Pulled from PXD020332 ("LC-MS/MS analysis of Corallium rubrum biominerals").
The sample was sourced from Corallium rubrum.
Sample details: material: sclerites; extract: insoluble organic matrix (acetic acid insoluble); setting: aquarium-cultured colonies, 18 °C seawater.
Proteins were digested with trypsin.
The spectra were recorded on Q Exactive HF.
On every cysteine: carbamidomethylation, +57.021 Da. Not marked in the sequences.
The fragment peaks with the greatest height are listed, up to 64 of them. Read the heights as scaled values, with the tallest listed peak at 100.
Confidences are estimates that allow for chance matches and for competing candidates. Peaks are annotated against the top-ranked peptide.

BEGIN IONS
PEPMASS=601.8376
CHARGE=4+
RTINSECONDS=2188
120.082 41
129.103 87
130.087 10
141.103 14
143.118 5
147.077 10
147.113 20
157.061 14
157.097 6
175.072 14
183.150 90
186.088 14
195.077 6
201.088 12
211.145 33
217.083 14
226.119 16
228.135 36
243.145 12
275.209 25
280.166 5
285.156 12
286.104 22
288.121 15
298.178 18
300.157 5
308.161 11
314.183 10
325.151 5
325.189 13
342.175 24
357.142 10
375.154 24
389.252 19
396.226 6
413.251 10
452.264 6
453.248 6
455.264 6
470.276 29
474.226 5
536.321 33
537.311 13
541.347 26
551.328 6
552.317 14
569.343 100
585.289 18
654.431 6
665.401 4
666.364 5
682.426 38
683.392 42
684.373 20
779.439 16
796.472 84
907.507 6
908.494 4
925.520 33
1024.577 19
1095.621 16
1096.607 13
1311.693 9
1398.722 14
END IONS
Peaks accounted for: none
Top hit: unassigned
Precursor neutral mass: 2403.321 Da